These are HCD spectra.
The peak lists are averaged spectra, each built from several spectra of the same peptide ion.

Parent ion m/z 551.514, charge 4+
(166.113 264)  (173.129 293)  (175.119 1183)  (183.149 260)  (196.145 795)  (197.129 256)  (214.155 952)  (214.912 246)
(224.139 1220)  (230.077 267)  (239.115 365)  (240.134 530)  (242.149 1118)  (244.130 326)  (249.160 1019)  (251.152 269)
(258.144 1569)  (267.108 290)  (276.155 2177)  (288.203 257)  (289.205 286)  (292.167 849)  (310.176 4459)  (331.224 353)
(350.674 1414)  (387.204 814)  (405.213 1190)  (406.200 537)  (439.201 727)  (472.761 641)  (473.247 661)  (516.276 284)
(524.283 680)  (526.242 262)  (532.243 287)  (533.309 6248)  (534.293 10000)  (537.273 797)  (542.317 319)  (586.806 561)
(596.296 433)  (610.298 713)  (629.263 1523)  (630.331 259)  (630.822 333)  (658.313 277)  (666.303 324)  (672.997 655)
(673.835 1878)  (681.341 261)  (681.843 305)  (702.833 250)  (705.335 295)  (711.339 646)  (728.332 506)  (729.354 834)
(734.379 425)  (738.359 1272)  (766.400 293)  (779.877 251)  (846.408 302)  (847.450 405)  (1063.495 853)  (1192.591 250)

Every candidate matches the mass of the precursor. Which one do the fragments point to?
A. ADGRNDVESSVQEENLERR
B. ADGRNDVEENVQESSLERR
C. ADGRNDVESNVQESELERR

A, ADGRNDVESSVQEENLERR. Matched b and y fragment ions: 13 for A, 9 for B and 10 for C.

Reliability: 0.99
Matched peaks:
  166.113 y(2)(2+)
  175.119 y(1)
  331.224 y(2)
  473.247 y(7)(2+)
  537.273 y(8)(2+)
  586.806 y(9)(2+)
  629.263 b(6)
  630.331 y(10)(2+)
  630.822 y(10)(2+) isotope
  672.997 y(17)(3+)
  673.835 y(11)(2+)
  711.339 y(18)(3+)
  728.332 b(7)
  729.354 y(12)-H2O(2+)
  738.359 y(12)(2+)